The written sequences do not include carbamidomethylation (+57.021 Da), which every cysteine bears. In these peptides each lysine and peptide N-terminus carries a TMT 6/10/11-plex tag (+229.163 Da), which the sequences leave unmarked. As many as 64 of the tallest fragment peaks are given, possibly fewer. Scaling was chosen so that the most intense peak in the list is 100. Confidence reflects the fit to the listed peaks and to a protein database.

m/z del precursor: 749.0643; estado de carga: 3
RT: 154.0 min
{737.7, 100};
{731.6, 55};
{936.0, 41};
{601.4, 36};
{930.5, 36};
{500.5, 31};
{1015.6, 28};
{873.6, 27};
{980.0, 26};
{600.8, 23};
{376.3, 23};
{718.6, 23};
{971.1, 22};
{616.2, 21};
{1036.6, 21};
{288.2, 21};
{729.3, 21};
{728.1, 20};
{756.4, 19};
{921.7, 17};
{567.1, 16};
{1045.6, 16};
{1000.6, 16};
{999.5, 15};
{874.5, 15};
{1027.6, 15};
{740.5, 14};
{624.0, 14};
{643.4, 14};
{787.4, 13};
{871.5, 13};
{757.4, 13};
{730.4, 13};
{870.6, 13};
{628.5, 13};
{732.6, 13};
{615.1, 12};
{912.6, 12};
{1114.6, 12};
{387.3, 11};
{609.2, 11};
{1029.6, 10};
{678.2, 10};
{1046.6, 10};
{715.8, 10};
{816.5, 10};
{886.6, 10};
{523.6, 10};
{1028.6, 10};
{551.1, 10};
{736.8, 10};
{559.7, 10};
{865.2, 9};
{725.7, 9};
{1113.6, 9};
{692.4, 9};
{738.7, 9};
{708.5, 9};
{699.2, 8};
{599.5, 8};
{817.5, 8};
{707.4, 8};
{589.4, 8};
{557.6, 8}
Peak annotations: y2 288.2; y3 387.3; y4 500.5; y5 628.5; y7 816.5; y9 930.5; y10 1045.6; y11++ 567.1; y12++ 624.0; b3 643.4; b4 756.4; b5 870.6; b6 999.5; b7 1113.6; b11++ 715.8; b16++ 980.0; y8 or b14++ 873.6; y10 isotope 1046.6
Top hit: IWNLNENSN[+0.9840]GGSTQLVLR
Match probability: 0.90
Next best: none found
Modified residues: deamidation on N9
Share of listed intensity explained: 28%
Cleavages seen: 12 of 17
Measured neutral mass: 2244.171 Da

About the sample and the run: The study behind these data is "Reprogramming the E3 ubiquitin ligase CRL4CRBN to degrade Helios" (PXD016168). The sample comes from Homo sapiens. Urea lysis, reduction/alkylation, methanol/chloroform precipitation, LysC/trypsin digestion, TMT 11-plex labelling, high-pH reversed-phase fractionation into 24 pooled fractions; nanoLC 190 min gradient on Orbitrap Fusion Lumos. Protease used: trypsin. Instrument and fragmentation method: Orbitrap Fusion Lumos, CID. The fragment scans are low resolution (about ±0.5 m/z).